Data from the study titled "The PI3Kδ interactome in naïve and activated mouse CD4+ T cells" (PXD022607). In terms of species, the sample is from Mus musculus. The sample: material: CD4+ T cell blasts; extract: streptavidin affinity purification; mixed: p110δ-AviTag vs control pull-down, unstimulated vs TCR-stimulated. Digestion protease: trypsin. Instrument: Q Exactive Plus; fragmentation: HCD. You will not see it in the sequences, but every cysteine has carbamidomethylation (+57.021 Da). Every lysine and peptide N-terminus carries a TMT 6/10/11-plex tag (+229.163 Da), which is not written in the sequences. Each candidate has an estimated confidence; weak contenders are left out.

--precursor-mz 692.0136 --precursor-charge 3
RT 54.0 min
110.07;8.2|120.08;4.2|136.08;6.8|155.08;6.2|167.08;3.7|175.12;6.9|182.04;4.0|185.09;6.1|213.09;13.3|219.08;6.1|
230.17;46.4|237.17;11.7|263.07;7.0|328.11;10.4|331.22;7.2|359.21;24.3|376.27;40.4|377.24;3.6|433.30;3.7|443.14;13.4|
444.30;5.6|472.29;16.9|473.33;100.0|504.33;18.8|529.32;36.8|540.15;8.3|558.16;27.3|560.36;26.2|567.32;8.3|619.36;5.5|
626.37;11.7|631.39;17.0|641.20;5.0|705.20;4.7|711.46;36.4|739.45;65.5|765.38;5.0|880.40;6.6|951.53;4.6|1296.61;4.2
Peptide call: ELGPLPDDDDM[Oxidation]ASPK
Probability: 99%
PTMs: oxidation on M11
Elemental formula: C83[13C]8H146N18[15N]2O32S
Calculated monoisotopic mass: 2073.0342 Da
Precursor mass error: -7.3 ppm
Intensity explained: 85%
Bonds covered: 11 of 14
Protein: Protein polybromo-1 (Pbrm1, Q8BSQ9)
Location: 624-638
Observed mass: 2073.019 Da
Residues whose order the peaks leave open: P6-D7
Identified fragments: internal GP = 155.08; internal SP-H2O = 167.08; internal SP = 185.09; internal PD = 213.09; internal M[Oxidation]A = 219.08; tag ion = 230.17; y2++ = 237.17; internal DM[Oxidation] = 263.07; internal PDD = 328.11; a1 = 331.22; b1 = 359.21; y1 = 376.27; internal PDDD = 443.14; a2 = 444.30; b2 = 472.29; y2 = 473.33; b3 = 529.32; internal PDDDD = 558.16; y3 = 560.36; b4 = 626.37; y4 = 631.39; internal PDDDDM[Oxidation] = 705.20; a5 = 711.46; b5 = 739.45; b7 = 951.53; b10 = 1296.61